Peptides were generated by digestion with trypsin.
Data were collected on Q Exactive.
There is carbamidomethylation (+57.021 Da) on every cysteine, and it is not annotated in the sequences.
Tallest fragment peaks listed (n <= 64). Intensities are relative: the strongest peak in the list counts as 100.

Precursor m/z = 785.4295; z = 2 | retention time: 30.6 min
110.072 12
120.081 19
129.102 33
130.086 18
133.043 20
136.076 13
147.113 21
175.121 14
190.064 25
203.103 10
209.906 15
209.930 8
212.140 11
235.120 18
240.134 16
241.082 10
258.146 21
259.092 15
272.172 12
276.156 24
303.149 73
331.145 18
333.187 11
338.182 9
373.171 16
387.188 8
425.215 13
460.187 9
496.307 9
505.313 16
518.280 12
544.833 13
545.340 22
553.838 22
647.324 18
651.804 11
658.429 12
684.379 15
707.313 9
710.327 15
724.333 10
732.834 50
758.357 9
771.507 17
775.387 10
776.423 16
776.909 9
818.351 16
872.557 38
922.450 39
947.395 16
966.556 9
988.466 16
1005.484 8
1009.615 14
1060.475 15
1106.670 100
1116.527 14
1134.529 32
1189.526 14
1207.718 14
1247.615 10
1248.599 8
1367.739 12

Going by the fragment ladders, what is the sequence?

Charge 2+ and m/z 785.4295 put the neutral mass of the precursor at 1568.844 Da.

Here is the y series, read from the C-terminus and starting from water plus a proton (19.018):
y1 175.121: +156.103 = R
y3 333.187: +158.066 = maybe A + S, or G + T; order not shown
y5 545.340: +212.153 = maybe L/I + V; order not shown
y6 658.429: +113.089 = L/I
y7 771.507: +113.078 = L/I
y8 872.557: +101.050 = T
y9 1009.615: +137.058 = H
y10 1106.670: +97.055 = P
y11 1207.718: +101.048 = T
y12 1367.739: +160.021 = C(+57.02)
Intact peptide (MH+) less the final y ion: 202.11 = maybe T + T

What the steps support is <gap 202.11>CTPHTLL<gap 212.153><gap 158.066>R; they leave the rest open. Each L may be isoleucine.

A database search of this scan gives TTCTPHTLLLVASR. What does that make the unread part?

TT weighs 202.095, for the gap of 202.11.
LV weighs 212.152, for the gap of 212.153.
AS weighs 158.069, for the gap of 158.066.
The peptide's calculated mass is 1568.834 Da.

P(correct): 0.99
Fragment annotation:
- 1106.670: y10
- 872.557: y8
- 553.838: y10²⁺
- 545.340: y5
- 258.146: int VAS
- 133.043: Imm-C(cam)
- 771.507: y7
- 505.313: y9²⁺
- 776.423: prec-H2O²⁺
- 240.134: int VAS-H2O
- 684.379: y12²⁺
- 1207.718: y11
- 175.121: y1
- 1009.615: y9
- 544.833: y10-H2O²⁺
- 658.429: y6
- 110.072: Imm-H
- 1367.739: y12
- 333.187: y3
- 203.103: b2
- 460.187: int TCTP
- 776.909: prec-NH3²⁺
- 496.307: y9-H2O²⁺